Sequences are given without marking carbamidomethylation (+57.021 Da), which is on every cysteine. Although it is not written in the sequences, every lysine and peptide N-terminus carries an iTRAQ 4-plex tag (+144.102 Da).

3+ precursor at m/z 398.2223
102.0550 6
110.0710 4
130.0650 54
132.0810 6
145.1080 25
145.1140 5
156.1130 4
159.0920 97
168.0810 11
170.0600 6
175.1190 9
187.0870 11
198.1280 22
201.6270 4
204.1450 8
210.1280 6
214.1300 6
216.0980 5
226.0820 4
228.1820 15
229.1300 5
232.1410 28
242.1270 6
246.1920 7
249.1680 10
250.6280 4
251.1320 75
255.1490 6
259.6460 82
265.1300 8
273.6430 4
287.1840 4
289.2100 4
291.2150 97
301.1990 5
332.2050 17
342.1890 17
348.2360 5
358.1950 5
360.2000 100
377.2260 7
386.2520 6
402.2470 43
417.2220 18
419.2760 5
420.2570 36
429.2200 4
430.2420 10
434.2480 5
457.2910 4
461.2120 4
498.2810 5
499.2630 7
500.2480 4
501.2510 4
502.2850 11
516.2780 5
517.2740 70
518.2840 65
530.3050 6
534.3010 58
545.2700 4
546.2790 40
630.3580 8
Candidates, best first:
  SQWLNEK [0.99]
PTMs: only the fixed ones; Monoisotopic mass: 1191.6492 Da; Precursor mass error: -3.4 ppm; Intensity explained: 59%; Backbone bonds with an ion: 6 of 6; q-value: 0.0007
Peak labels: 291.2150: y1, 420.2570: y2, 534.3010: y3, 232.1410: b1, 360.2000: b2, 546.2790: b3, 402.2470: y2-H2O, 201.6270: y2-H2O++, 517.2740: y3-NH3, 630.3580: y4-NH3, 342.1890: b2-H2O, 204.1450: a1, 332.2050: a2, 518.2840: a3, 102.0550: imm. E, 159.0920: imm. W, 145.1080: tag ion

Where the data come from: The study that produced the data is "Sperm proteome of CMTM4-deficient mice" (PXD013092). The biological material was derived from Mus musculus. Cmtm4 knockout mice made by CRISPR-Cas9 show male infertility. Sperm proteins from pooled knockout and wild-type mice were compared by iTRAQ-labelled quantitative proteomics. Proteolysis was carried out with trypsin. Data were collected on Q Exactive.